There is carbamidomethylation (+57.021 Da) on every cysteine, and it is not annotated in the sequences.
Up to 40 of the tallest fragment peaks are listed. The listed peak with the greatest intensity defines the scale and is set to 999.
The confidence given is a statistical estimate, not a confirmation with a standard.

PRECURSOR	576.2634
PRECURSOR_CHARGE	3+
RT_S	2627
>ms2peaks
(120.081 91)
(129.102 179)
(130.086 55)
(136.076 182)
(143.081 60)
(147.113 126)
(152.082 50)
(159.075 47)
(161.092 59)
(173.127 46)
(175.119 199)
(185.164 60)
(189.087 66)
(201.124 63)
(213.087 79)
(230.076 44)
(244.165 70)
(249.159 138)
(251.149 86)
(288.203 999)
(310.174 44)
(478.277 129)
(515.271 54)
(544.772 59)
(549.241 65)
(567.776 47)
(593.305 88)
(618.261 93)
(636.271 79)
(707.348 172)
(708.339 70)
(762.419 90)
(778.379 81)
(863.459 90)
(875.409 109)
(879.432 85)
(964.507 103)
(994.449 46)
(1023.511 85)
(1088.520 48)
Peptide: [Acetyl]-HTGPNSPDTANDGFVR
Probability correct: 0.99
Molecular formula: C72H107N23O27 | Intensity explained: 27% | Bond coverage: 9 of 15 | Observed mass: 1725.768 Da
Assigned peaks:
ion	m/z
y1	175.12
y6	707.35
y4	478.28
b6-H2O	618.26
imm F	120.08
y5	593.31
y8	879.43
y7	778.38
b6	636.27
b5	549.24
a1	152.08
y9	994.45

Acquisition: The sample material stems from Homo sapiens. Protein cleavage by trypsin. These are HCD spectra.